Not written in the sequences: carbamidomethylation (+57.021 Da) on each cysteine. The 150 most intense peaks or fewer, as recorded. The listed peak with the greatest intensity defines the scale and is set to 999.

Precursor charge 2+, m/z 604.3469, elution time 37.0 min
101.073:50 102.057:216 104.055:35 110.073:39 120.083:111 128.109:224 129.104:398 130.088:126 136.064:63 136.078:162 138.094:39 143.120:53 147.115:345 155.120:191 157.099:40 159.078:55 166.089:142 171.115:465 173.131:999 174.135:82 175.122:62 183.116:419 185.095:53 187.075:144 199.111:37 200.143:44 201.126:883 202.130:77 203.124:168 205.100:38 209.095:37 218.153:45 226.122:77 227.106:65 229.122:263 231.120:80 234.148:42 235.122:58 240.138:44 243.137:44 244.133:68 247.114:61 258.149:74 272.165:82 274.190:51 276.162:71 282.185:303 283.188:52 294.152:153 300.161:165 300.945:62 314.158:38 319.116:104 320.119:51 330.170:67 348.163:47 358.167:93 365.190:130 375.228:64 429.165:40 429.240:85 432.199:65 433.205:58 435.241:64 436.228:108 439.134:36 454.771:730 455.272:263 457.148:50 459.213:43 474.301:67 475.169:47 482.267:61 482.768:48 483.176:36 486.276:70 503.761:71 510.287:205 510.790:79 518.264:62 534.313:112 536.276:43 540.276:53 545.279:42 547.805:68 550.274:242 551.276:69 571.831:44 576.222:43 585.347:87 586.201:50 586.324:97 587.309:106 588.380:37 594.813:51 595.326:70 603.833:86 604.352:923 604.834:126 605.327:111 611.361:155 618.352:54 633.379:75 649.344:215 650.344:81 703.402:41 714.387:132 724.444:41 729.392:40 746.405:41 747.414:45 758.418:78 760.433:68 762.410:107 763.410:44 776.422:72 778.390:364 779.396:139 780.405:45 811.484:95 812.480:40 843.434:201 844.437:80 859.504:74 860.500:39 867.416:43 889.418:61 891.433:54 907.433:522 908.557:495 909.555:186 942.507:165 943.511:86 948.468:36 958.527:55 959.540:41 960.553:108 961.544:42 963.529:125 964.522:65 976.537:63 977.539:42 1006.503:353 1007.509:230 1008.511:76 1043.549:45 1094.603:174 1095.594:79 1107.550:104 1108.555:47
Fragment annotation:
* 147.115 = y1
* 276.162 = y2
* 375.228 = y3
* 474.301 = y4
* 611.361 = y5
* 724.444 = y6
* 811.484 = y7
* 454.771 = y8^2+
* 1094.603 = y10
* 547.805 = y10^2+
* 171.115 = b2
* 300.161 = b3
* 129.104 = y1-18
* 130.088 = y1-17
* 258.149 = y2-18
* 510.287 = y9-18^2+
* 143.120 = a2
* 272.165 = a3
* 604.352 = parent^2+
* 102.057 = Imm-E
* 110.073 = Imm-H
* 455.272 = y8^2+ 13C
* 510.790 = y9-18^2+ 13C
* 812.480 = y7 13C
Rank 1: IGEPSIHVVEK (confident, 99%)
Theoretical neutral mass: 1206.6608 Da
Share of listed intensity explained: 26%
Protein match: 3-dehydroquinate synthase (aroB, A0A1D2LLQ3)
Protein positions: 338-348
Taxon: Brochothrix thermosphacta
Observed mass: 1206.679 Da
Residues whose order the peaks leave open: none
Probable second peptide in the scan: VTVEEVNAAM[+15.9949]K (2+), giving b2 201.126, y2 294.152, y3 365.190, b4 429.240, y4 436.228, y5 550.274, y6 649.344, y7 778.390, y8 907.433, y9 1006.503, y10 1107.550

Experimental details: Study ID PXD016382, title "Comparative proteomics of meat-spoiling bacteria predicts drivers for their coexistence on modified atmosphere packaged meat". Sample conditions: material: bacterial cells; medium: meat simulation medium; time: exponential growth phase. The sample was digested using trypsin. Measured on Q Exactive HF-X (HCD).